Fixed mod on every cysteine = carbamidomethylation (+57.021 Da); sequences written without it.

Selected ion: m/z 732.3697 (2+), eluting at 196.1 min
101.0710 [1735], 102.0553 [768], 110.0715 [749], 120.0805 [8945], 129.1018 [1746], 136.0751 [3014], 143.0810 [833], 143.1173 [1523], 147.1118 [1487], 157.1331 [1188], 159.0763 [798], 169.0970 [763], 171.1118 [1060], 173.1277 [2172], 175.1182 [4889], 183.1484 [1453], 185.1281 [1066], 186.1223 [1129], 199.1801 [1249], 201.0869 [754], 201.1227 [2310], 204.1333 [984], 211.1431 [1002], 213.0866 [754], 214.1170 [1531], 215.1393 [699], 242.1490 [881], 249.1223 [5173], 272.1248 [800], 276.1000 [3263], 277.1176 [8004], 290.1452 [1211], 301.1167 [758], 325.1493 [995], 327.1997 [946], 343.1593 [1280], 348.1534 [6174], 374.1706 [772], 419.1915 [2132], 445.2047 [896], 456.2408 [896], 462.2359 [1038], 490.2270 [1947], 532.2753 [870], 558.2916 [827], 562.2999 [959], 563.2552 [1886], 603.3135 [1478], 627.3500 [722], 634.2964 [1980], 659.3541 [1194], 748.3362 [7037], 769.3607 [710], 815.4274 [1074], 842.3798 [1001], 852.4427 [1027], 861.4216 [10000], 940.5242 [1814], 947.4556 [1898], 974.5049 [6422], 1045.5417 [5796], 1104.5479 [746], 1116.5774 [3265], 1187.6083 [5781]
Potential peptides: {"FEAAALLNACLDR": "99%"}
Mods: only the fixed ones | Formula: C63H102N18O20S | Precursor error: +0.7 ppm | Share of listed intensity explained: 67% | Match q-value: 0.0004 | Observed mass: 1462.725 Da | Stretches of unproven order: F1-E2, C10-L11
Identified fragments: 175.1182 (y_1), 290.1452 (y_2), 563.2552 (y_4), 634.2964 (y_5), 748.3362 (y_6), 861.4216 (y_7), 974.5049 (y_8), 1045.5417 (y_9), 1116.5774 (y_10), 1187.6083 (y_11), 277.1176 (b_2), 348.1534 (b_3), 419.1915 (b_4), 490.2270 (b_5), 603.3135 (b_6), 249.1223 (a_2), 462.2359 (a_5), 143.0810 (internal AA), 157.1331 (internal AL-CO), 185.1281 (internal AL), 201.0869 (internal EA), 214.1170 (internal AAA), 272.1248 (internal EAA), 327.1997 (internal AAAL), 343.1593 (internal EAAA), 102.0553 (imm E), 120.0805 (imm F)

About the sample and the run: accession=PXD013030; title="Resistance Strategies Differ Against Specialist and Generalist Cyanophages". Sample details: organism: Synechococcus; treatment: cyanophage infection. The proteins had been digested by trypsin. Acquired on Q Exactive with HCD.